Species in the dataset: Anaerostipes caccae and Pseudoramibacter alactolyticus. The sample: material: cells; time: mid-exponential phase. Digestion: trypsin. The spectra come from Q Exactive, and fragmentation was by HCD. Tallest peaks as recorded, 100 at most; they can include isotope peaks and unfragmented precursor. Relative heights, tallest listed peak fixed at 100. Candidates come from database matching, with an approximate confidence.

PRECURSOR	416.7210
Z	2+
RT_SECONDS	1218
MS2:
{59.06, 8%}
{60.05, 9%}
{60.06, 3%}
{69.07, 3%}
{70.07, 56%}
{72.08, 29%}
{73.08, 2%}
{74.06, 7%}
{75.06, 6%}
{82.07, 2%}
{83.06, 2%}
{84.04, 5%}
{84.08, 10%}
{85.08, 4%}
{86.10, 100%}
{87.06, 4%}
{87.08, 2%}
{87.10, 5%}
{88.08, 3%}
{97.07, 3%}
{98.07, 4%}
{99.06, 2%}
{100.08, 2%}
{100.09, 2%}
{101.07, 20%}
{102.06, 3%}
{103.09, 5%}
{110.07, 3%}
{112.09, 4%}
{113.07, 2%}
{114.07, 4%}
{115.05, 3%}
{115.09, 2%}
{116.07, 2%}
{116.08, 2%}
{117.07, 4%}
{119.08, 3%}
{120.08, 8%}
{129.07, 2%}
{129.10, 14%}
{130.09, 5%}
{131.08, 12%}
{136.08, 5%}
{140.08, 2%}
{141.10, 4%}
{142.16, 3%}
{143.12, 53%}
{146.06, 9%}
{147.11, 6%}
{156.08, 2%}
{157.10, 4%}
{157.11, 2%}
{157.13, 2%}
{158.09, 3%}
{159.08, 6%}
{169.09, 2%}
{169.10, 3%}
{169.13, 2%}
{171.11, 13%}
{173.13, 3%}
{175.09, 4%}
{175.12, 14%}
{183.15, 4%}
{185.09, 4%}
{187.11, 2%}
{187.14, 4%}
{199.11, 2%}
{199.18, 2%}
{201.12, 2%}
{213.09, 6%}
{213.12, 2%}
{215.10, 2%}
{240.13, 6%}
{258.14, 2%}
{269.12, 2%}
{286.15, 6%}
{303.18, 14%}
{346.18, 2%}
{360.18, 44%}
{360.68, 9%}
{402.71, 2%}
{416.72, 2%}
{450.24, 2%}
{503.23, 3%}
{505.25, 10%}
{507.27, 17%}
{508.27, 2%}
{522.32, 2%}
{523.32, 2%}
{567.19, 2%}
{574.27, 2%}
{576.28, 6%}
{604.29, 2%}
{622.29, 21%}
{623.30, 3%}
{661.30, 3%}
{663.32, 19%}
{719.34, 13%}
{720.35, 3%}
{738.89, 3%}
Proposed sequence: LPDGFQR [99%]
Calculated monoisotopic mass: 831.4239 Da; Precursor mass error: +4.3 ppm; Explained intensity: 49%; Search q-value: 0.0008; Source protein: Acetyl-coenzyme A carboxylase carboxyl transferase subunit beta (accD, B0MI46); Protein positions: 253-259; Measured neutral mass: 831.427 Da; Residues the ladder does not order: none
What each peak is:
175.12,y1
303.18,y2
450.24,y3
507.27,y4
622.29,y5
719.34,y6
360.18,y6²⁺
157.11,y1-H2O
158.09,y1-NH3
286.15,y2-NH3
604.29,y5-H2O
183.15,a2
416.72,precursor²⁺
185.09,internal PD-CO
213.09,internal PD
70.07,P immonium
84.04,Q-NH3 immonium
86.10,L/I immonium
101.07,Q immonium
112.09,R-NH3 immonium
120.08,F immonium
87.10,L/I immonium isotope
360.68,y6²⁺ isotope
508.27,y4 isotope
623.30,y5 isotope
720.35,y6 isotope